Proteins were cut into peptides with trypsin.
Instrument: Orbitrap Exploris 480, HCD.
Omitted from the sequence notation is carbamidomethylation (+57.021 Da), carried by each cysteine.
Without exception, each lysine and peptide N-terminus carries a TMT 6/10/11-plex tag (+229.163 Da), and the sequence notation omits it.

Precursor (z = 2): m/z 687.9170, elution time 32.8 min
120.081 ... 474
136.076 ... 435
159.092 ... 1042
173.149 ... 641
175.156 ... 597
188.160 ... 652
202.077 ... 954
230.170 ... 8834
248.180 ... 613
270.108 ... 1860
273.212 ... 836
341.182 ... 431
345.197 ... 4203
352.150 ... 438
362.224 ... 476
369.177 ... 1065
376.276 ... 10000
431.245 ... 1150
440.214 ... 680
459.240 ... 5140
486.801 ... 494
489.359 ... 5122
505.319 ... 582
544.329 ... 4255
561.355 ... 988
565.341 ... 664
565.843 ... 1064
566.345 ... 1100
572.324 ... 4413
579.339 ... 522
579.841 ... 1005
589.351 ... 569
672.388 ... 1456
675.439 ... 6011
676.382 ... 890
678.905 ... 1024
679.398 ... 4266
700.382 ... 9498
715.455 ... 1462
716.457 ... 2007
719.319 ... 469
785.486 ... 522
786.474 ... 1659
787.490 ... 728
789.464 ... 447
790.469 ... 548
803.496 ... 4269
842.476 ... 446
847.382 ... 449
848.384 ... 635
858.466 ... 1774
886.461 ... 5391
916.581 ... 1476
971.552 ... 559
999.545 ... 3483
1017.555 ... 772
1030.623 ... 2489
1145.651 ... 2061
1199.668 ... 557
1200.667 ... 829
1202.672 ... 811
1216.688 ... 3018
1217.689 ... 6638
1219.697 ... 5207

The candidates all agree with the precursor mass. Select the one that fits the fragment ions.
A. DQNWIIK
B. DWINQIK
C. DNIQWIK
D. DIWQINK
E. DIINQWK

DNIQWIK, candidate C. Matched b and y ions per candidate: 6 for A, 6 for B, 12 for C, 4 for D and 4 for E.

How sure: 90%
Assignments: 159.092 imm(W), 230.170 tag ion, 345.197 b1, 376.276 y1, 431.245 a2, 459.240 b2, 489.359 y2, 544.329 a3, 572.324 b3, 672.388 a4, 675.439 y3, 678.905 p-H2O^2+, 679.398 p-NH3^2+, 700.382 b4, 785.486 y4-H2O, 786.474 y4-NH3, 803.496 y4, 858.466 a5, 886.461 b5, 916.581 y5, 971.552 a6, 999.545 b6, 1030.623 y6